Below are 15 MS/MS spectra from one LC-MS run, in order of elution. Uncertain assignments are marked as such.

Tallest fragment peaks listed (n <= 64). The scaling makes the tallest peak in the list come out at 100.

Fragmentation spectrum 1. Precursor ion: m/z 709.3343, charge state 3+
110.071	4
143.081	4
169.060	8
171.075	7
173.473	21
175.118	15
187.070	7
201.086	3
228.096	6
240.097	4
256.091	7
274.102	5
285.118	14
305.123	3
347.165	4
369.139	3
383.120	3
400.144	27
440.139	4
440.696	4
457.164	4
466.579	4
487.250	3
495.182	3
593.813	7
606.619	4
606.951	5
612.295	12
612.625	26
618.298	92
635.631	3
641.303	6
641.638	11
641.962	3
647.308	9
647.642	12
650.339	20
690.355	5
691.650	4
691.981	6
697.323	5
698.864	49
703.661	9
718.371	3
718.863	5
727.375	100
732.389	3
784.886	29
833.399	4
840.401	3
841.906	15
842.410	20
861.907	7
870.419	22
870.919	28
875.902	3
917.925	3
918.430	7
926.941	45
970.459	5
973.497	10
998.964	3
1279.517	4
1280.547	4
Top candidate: EGSP(+15.99)GNDGP(+15.99)P(+15.99)GRP(+15.99)GAAGLKGDR - 40%; alternatively something unlisted - 60%
Peaks accounted for: 143.08 -> int AA | 169.06 -> b2-H2O | 171.08 -> int P(+15.99)G | 175.12 -> y1 | 187.07 -> b2 | 201.09 -> int SP(+15.99) | 256.09 -> b3-H2O | 274.10 -> b3 | 285.12 -> int P(+15.99)GN | 347.17 -> y3 | 369.14 -> b4-H2O | 400.14 -> int P(+15.99)GND | 457.16 -> int P(+15.99)GNDG | 618.30 -> y19³⁺ | 647.31 -> y20³⁺ | 647.64 -> y20³⁺ M+1 | 690.36 -> y14-NH3²⁺ | 698.86 -> y14²⁺ | 718.37 -> y15-H2O²⁺ | 718.86 -> y15-NH3²⁺ | 727.38 -> y15²⁺ | 784.89 -> y16²⁺ | 833.40 -> y17-NH3²⁺ | 841.91 -> y17²⁺ | 842.41 -> y17²⁺ M+1 | 861.91 -> y18-NH3²⁺ | 870.42 -> y18²⁺ | 870.92 -> y18²⁺ M+1 | 918.43 -> y19-NH3²⁺ | 926.94 -> y19²⁺ | 970.46 -> y20²⁺ | 998.96 -> y21²⁺

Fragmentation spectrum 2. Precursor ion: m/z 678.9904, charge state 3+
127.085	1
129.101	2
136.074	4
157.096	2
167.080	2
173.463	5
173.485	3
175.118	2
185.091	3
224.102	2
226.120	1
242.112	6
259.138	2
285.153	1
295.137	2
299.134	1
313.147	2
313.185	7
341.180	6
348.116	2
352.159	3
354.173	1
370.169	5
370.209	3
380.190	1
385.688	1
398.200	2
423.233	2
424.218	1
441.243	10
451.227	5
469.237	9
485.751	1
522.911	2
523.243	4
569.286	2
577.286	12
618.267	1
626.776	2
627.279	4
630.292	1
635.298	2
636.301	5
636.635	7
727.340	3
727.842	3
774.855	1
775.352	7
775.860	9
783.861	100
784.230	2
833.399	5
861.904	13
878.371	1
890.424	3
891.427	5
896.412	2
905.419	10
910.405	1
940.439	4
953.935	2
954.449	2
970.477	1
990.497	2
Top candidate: AGPSGVP(+15.99)GQDGRP(+15.99)GP(+15.99)P(+15.99)GPAGSR - 45%; alternatively AGPSGVP(+15.99)GQDGRP(+15.99)GPP(+15.99)GP(+15.99)AGSR - 25%; alternatively something unlisted - 30%
Same sequence; the site is what is uncertain.
Peaks accounted for (top candidate): 129.10 -> int GV-CO | 157.10 -> int GV | 167.08 -> int PS-H2O | 175.12 -> y1 | 185.09 -> int PS | 224.10 -> int GPS-H2O | 226.12 -> b3 | 242.11 -> int GPS | 285.15 -> a4 | 295.14 -> b4-H2O | 299.13 -> int P(+15.99)GQ | 313.15 -> b4 | 341.18 -> int PSGV | 352.16 -> b5-H2O | 370.17 -> b5 | 385.69 -> y8²⁺ | 398.20 -> int VP(+15.99)GQ | 441.24 -> a6 | 451.23 -> b6-H2O | 469.24 -> b6 | 577.29 -> y12²⁺ | 627.28 -> int P(+15.99)GQDGR | 636.30 -> y20³⁺ | 636.64 -> y20³⁺ M+1 | 727.34 -> y15²⁺ | 727.84 -> y15²⁺ M+1 | 774.86 -> b17²⁺ | 775.35 -> y16-NH3²⁺ | 775.86 -> y16-NH3²⁺ M+1 | 783.86 -> y16²⁺ | 833.40 -> y17²⁺ | 861.90 -> y18²⁺ | 896.41 -> y19-H2O²⁺ | 905.42 -> y19²⁺ | 940.44 -> y10 | 953.94 -> y20²⁺

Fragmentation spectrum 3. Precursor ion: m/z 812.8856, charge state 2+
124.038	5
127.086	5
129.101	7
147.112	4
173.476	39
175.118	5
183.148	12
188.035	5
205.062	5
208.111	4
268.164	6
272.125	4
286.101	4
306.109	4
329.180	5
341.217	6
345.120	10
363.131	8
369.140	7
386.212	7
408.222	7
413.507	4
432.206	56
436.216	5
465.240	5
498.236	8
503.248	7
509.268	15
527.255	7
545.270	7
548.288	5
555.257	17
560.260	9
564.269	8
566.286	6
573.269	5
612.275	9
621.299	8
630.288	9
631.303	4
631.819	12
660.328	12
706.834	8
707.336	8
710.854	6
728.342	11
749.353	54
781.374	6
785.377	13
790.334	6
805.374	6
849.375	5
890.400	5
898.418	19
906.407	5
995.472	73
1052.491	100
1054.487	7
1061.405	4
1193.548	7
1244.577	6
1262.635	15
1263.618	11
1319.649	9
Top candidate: GM(+15.99)TGPIGPP(+15.99)GPAGAP(+15.99)GDK - 75%; alternatively something unlisted - 25%
Peaks accounted for: 129.10 -> y1-H2O | 147.11 -> y1 | 205.06 -> b2 | 268.16 -> int GPI | 286.10 -> int P(+15.99)GD | 306.11 -> b3 | 345.12 -> b4-H2O | 363.13 -> b4 | 432.21 -> y4 | 436.22 -> int PP(+15.99)GPA | 498.24 -> y11²⁺ | 503.25 -> y5 | 509.27 -> b6-CH4SO | 545.27 -> a6 | 555.26 -> b6-H2O | 560.26 -> y6 | 566.29 -> b7-CH4SO | 573.27 -> b6 | 612.28 -> b7-H2O | 630.29 -> b7 | 631.30 -> y7 | 631.82 -> y14²⁺ | 660.33 -> y15²⁺ | 710.85 -> y16²⁺ | 728.34 -> y8 | 785.38 -> y9 | 898.42 -> y10 | 995.47 -> y11 | 1052.49 -> y12 | 1193.55 -> b14 | 1262.64 -> y14 | 1319.65 -> y15

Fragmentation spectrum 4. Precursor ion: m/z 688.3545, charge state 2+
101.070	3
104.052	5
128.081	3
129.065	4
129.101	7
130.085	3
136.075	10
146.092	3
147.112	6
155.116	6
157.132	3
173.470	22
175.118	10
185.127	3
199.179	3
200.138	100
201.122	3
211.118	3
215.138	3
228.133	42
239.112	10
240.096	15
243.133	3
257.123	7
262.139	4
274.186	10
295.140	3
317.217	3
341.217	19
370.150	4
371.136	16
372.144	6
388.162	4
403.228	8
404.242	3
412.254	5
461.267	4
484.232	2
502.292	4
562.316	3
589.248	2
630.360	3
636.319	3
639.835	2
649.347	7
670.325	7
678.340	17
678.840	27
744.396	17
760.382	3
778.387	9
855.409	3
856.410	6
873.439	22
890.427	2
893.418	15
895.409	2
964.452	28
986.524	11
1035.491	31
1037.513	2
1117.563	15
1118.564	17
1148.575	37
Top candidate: (+57.02)-GILAADESTGSVAK - 70%; alternatively something unlisted - 30%
Peaks accounted for: 129.10 -> y1-H2O | 130.09 -> y1-NH3 | 147.11 -> y1 | 157.13 -> int LA-CO | 185.13 -> int LA | 200.14 -> a2 | 201.12 -> y2-NH3 | 228.13 -> b2 | 317.22 -> y3 | 341.22 -> b3 | 404.24 -> y4 | 412.25 -> b4 | 461.27 -> y5 | 562.32 -> y6 | 649.35 -> y7 | 760.38 -> y8-H2O | 778.39 -> y8 | 893.42 -> y9 | 964.45 -> y10 | 1035.49 -> y11 | 1148.58 -> y12

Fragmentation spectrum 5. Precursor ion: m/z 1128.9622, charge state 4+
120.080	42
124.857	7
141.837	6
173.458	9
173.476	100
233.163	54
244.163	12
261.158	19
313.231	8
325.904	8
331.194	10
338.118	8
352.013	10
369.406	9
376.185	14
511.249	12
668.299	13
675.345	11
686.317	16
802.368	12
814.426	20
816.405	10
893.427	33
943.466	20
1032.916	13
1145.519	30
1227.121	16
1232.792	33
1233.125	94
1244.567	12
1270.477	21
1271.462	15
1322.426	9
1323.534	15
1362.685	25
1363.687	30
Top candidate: FLDNGGVLPQEESKDDDEDDDDDDDDETEVSDEPKEESPK as its M+1 isotope - 85%; alternatively something unlisted - 15%
Share of listed intensity explained: 52%
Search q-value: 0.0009
Peaks accounted for: 120.08 -> F immonium | 233.16 -> a2 | 244.16 -> y2 | 261.16 -> b2 | 331.19 -> y3 | 376.19 -> b3 | 686.32 -> b7-NH3 | 802.37 -> y14²⁺ | 814.43 -> y7 | 816.41 -> b8 | 943.47 -> y8 | 1145.52 -> y10 | 1232.79 -> y32³⁺ | 1233.13 -> y32³⁺ M+1 | 1270.48 -> y33³⁺

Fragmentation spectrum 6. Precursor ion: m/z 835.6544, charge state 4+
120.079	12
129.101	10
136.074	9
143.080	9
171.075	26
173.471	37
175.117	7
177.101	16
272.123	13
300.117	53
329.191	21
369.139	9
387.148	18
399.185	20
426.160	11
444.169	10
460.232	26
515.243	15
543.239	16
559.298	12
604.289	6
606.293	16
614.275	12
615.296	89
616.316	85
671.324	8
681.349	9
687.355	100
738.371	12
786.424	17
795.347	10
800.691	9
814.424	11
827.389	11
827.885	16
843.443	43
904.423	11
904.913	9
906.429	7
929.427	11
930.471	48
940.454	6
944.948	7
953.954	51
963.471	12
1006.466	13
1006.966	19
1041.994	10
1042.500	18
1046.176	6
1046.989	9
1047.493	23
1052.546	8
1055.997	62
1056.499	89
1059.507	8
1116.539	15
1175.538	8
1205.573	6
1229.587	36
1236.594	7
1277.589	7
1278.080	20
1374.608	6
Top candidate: GFP(+15.99)GLDGAKGDTGPAGP(+15.99)KGEP(+15.99)GVP(+15.99)GESGVAGVMGPR - 30%; alternatively something unlisted - 70%
Peaks accounted for: 120.08 -> F immonium | 143.08 -> int P(+15.99)G-CO | 171.08 -> int P(+15.99)G | 175.12 -> y1 | 177.10 -> a2 | 300.12 -> int GEP(+15.99) | 329.19 -> y3 | 387.15 -> int P(+15.99)GES | 399.19 -> int P(+15.99)GLD | 444.17 -> int P(+15.99)GESG | 460.23 -> y4 | 543.24 -> int P(+15.99)GESGV | 559.30 -> y5 | 606.29 -> y13-H2O²⁺ | 615.30 -> y13²⁺ | 616.32 -> y6 | 687.36 -> y7 | 786.42 -> y8 | 843.44 -> y9 | 930.47 -> y10 | 963.47 -> y20²⁺ | 1006.47 -> b22²⁺ | 1006.97 -> b22²⁺ M+1 | 1042.50 -> y11-NH3 | 1046.99 -> b23-H2O²⁺ | 1047.49 -> b23-NH3²⁺ | 1056.00 -> b23²⁺ | 1056.50 -> b23²⁺ M+1 | 1059.51 -> y11 | 1116.54 -> y12 | 1229.59 -> y13 | 1277.59 -> b28²⁺

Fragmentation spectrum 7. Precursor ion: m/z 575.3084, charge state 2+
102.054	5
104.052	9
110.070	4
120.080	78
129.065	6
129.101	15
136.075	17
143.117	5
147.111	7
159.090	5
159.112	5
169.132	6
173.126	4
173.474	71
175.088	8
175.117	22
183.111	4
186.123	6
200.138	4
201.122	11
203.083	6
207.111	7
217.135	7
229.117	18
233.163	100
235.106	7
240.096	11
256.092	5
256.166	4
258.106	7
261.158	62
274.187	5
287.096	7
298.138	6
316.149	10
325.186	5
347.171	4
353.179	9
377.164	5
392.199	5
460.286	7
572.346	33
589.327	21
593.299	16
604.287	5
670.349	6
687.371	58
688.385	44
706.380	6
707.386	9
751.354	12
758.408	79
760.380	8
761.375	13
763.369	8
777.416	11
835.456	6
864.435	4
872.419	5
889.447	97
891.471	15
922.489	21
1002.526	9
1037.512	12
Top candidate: FLMAN(+0.98)GQLVR - 99%
Precursor mass error: +0.9 ppm
Share of listed intensity explained: 53%
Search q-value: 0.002
Peaks accounted for: 104.05 -> M immonium | 120.08 -> F immonium | 175.09 -> int MA-CO | 175.12 -> y1 | 203.08 -> int MA | 233.16 -> a2 | 261.16 -> b2 | 274.19 -> y2 | 392.20 -> b3 | 572.35 -> y5 | 670.35 -> y6-NH3 | 687.37 -> y6 | 758.41 -> y7 | 872.42 -> y8-NH3 | 889.45 -> y8 | 1002.53 -> y9

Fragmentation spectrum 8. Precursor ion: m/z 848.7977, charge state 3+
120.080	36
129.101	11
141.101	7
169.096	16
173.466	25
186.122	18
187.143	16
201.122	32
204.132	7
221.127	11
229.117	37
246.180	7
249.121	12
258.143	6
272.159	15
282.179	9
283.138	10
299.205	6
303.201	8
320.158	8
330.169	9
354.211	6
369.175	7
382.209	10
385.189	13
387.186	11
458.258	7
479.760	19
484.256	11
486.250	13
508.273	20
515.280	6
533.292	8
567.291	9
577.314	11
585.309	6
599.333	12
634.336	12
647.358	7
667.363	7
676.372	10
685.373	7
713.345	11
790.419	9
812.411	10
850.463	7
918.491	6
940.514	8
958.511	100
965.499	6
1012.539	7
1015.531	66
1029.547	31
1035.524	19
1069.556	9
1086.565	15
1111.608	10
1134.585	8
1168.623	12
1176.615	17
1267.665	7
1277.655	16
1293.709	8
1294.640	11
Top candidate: VETGVLK(+57.02)PGMVVTFAPANVTTEVK - 35%; alternatively VETGVLKPGM(+57.02)VVTFAPANVTTEVK - 35%; alternatively something unlisted - 30%
Same sequence; the site is what is uncertain.
Peaks accounted for (top candidate): 120.08 -> F immonium | 129.10 -> y1-H2O | 141.10 -> int AP-CO | 169.10 -> int AP | 201.12 -> a2 | 221.13 -> int TF-CO | 229.12 -> b2 | 246.18 -> y2 | 249.12 -> int TF | 258.14 -> int TGV | 283.14 -> int PAN | 299.21 -> int LK(+57.02) | 320.16 -> int TFA | 330.17 -> b3 | 369.18 -> b4-H2O | 385.19 -> int PGMV | 387.19 -> b4 | 458.26 -> y4-H2O | 479.76 -> y9²⁺ | 484.26 -> int PGMVV | 486.25 -> b5 | 515.28 -> y10²⁺ | 577.31 -> y5 | 599.33 -> b6 | 676.37 -> b13-NH3²⁺ | 790.42 -> y7 | 940.51 -> y9-H2O | 958.51 -> y9 | 1029.55 -> y10 | 1069.56 -> b10 | 1168.62 -> b11 | 1176.62 -> y11 | 1277.66 -> y12

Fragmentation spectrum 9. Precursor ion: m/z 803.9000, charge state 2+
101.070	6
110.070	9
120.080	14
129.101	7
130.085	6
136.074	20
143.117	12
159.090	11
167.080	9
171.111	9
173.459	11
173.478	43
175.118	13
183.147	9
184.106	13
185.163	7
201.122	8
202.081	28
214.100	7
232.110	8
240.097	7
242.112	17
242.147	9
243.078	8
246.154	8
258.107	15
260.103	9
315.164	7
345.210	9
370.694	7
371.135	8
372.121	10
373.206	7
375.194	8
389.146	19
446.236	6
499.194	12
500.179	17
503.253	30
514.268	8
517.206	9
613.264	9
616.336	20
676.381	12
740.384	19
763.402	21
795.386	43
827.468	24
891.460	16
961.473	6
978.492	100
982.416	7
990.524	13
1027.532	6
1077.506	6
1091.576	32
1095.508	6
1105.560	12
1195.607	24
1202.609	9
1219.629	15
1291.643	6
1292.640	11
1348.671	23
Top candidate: SNIWDYPSVGQIAR as its M+1 isotope - 90%
Share of listed intensity explained: 17%
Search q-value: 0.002
Peaks accounted for: 101.07 -> Q immonium | 136.07 -> Y immonium | 159.09 -> W immonium | 175.12 -> y1 | 202.08 -> b2 | 246.15 -> y2 | 315.16 -> b3 | 827.47 -> y8 | 990.52 -> y9 | 1105.56 -> y10 | 1291.64 -> y11 | 1292.64 -> y11 M+1

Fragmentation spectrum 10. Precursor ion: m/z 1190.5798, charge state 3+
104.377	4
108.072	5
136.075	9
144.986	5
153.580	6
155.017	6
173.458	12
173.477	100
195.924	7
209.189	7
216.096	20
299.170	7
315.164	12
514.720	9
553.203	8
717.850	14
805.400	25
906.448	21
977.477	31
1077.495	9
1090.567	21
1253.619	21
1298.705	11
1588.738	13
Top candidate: TNVANFPGHAGPVTAIAFSEN(+0.98)GYYLATGAQDSSLK - 90%
Precursor mass error: +1.8 ppm
Share of listed intensity explained: 49%
Peaks accounted for: 136.08 -> Y immonium | 216.10 -> b2 | 315.16 -> b3 | 717.85 -> b15²⁺ | 805.40 -> y8 | 906.45 -> y9 | 977.48 -> y10 | 1090.57 -> y11 | 1253.62 -> y12 | 1588.74 -> y15

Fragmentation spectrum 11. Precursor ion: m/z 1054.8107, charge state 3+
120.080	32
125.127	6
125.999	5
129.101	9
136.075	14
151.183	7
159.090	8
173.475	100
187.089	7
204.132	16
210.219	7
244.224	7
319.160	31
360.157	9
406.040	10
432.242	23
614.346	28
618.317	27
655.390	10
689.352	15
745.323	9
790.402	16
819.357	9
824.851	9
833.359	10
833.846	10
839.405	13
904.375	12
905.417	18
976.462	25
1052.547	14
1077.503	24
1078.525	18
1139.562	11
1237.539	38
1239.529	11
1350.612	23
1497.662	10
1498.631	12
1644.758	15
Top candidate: GTLSM(+15.99)ANAGPNTN(+0.98)GSQFFIC(+57.02)TADTAWLDGK - 70%; alternatively GTLSM(+15.99)ANAGPN(+0.98)TNGSQFFIC(+57.02)TADTAWLDGK - 15%; alternatively something unlisted - 15%
Peaks accounted for (top candidate): 120.08 -> F immonium | 129.10 -> y1-H2O | 159.09 -> W immonium | 204.13 -> y2 | 319.16 -> y3 | 432.24 -> y4 | 618.32 -> y5 | 689.35 -> y6 | 790.40 -> y7 | 819.36 -> b9 | 905.42 -> y8 | 976.46 -> y9 | 1077.50 -> y10 | 1237.54 -> y11 | 1350.61 -> y12 | 1644.76 -> y14

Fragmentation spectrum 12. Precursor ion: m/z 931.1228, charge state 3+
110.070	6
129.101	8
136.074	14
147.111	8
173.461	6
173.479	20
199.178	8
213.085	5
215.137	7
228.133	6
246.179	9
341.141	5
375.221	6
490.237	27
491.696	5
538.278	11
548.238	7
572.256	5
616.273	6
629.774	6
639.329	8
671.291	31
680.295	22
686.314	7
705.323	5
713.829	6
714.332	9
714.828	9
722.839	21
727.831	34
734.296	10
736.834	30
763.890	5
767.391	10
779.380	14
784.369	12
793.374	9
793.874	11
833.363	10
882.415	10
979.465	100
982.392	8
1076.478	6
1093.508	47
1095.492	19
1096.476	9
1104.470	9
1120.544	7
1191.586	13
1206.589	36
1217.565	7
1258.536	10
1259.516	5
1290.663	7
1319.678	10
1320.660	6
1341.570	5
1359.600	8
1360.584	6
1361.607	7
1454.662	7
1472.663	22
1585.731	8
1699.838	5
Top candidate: C(+39.99)KDDELTHLYTLILNPDQTYEVK - 65%; alternatively something unlisted - 35%
Peaks accounted for: 110.07 -> H immonium | 129.10 -> y1-H2O | 136.07 -> Y immonium | 147.11 -> y1 | 213.09 -> int PD | 215.14 -> int LT | 228.13 -> int LN | 246.18 -> y2 | 341.14 -> int PDQ | 375.22 -> y3 | 490.24 -> y8²⁺ | 491.70 -> b8²⁺ | 538.28 -> y4 | 548.24 -> b9²⁺ | 629.77 -> b10²⁺ | 639.33 -> y5 | 671.29 -> b11-H2O²⁺ | 680.30 -> b11²⁺ | 727.83 -> b12-H2O²⁺ | 734.30 -> int PDQTYE | 736.83 -> b12²⁺ | 767.39 -> y6 | 784.37 -> b13-H2O²⁺ | 793.37 -> b13²⁺ | 793.87 -> b13²⁺ M+1 | 882.42 -> y7 | 979.47 -> y8 | 982.39 -> b8 | 1076.48 -> y9-NH3 | 1093.51 -> y9 | 1206.59 -> y10 | 1258.54 -> b10 | 1319.68 -> y11 | 1341.57 -> b11-H2O | 1454.66 -> b12-H2O | 1472.66 -> b12 | 1585.73 -> b13

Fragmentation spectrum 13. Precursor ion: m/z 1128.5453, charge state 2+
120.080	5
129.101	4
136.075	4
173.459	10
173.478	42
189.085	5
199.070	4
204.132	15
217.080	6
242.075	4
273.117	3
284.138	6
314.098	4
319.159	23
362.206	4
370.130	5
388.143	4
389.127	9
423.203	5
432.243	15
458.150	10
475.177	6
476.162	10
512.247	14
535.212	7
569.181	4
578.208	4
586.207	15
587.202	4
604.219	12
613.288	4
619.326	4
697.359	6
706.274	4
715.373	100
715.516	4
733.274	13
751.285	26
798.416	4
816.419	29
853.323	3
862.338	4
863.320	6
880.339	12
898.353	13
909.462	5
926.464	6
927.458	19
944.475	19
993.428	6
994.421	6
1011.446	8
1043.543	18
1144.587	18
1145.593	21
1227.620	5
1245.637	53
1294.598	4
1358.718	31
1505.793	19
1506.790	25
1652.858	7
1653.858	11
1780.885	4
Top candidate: DTN(+0.98)GSQFFITTVQTPWLDGK - 95%
Precursor mass error: +0.6 ppm
Share of listed intensity explained: 84%
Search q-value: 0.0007
Peaks accounted for: 120.08 -> F immonium | 129.10 -> y1-H2O | 189.09 -> a2 | 199.07 -> b2-H2O | 204.13 -> y2 | 217.08 -> b2 | 273.12 -> int GSQ | 284.14 -> int PW | 314.10 -> b3-H2O | 319.16 -> y3 | 362.21 -> int FIT | 388.14 -> int N(+0.98)GSQ | 389.13 -> b4 | 423.20 -> int QFF | 432.24 -> y4 | 458.15 -> b5-H2O | 476.16 -> b5 | 512.25 -> int PWLD | 586.21 -> b6-H2O | 604.22 -> b6 | 697.36 -> y6-H2O | 715.37 -> y6 | 733.27 -> b7-H2O | 751.29 -> b7 | 798.42 -> y7-H2O | 816.42 -> y7 | 880.34 -> b8-H2O | 898.35 -> b8 | 926.46 -> y8-H2O | 927.46 -> y8-NH3 | 944.48 -> y8 | 993.43 -> b9-H2O | 994.42 -> b9-NH3 | 1011.45 -> b9 | 1043.54 -> y9 | 1144.59 -> y10 | 1145.59 -> y10 M+1 | 1227.62 -> y11-H2O | 1245.64 -> y11 | 1294.60 -> b12-H2O | 1358.72 -> y12 | 1505.79 -> y13 | 1506.79 -> y13 M+1 | 1652.86 -> y14 | 1653.86 -> y14 M+1

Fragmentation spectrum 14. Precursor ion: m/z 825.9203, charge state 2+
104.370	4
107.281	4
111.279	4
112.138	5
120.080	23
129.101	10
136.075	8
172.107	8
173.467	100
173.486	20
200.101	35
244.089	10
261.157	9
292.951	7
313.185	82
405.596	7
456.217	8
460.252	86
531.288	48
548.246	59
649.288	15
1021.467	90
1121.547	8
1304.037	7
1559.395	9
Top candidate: (+43.01)-GVLFAVPGAFTPGC(+57.02)SK - 40%; alternatively something unlisted - 60%
Peaks accounted for: 120.08 -> F immonium | 129.10 -> y1-H2O | 172.11 -> a2 | 200.10 -> b2 | 261.16 -> int LF | 313.19 -> b3 | 460.25 -> b4 | 531.29 -> b5 | 548.25 -> y5 | 649.29 -> y6 | 1021.47 -> y10

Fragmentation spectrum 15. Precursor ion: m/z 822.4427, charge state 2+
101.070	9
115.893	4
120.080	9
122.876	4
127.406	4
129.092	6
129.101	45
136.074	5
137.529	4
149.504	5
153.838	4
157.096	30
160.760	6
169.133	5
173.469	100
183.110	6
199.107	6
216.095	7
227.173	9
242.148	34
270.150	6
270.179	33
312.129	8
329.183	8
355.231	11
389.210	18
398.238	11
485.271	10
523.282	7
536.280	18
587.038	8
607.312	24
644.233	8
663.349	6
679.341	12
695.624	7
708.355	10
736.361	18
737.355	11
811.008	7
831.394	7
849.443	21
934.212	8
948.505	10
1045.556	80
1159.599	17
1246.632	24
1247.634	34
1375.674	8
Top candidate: (+43.01)-LLQSNPVLEAFGNAK - 85%; alternatively something unlisted - 15%
Precursor mass error: +1.8 ppm
Share of listed intensity explained: 62%
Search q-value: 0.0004
Peaks accounted for: 101.07 -> Q immonium | 120.08 -> F immonium | 129.10 -> a1 | 157.10 -> b1 | 216.10 -> int QS | 242.15 -> int LQ | 270.18 -> b2 | 389.21 -> y4 | 398.24 -> b3 | 485.27 -> b4 | 523.28 -> y10²⁺ | 536.28 -> y5 | 607.31 -> y6 | 679.34 -> b6-NH3 | 736.36 -> y7 | 849.44 -> y8 | 948.51 -> y9 | 1045.56 -> y10 | 1159.60 -> y11 | 1246.63 -> y12 | 1247.63 -> y12 M+1

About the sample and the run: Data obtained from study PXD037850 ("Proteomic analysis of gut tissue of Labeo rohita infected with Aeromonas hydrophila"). organism=Labeo rohita. Proteomic comparison of intestine tissue of Labeo rohita (rohu) infected with Aeromonas hydrophila versus PBS-injected controls, sampled 48 hours after challenge. Label-free discovery proteomics on four pooled samples per group, with targeted SRM validation. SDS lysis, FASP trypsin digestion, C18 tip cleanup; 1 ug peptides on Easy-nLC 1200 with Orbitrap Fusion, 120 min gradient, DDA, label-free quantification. Recorded for this sample: material: intestine tissue; treatment: vehicle (PBS injection); time: 48 hours post infection. Proteins were cut into peptides with trypsin. Precursors were fragmented using HCD; instrument: Orbitrap Fusion.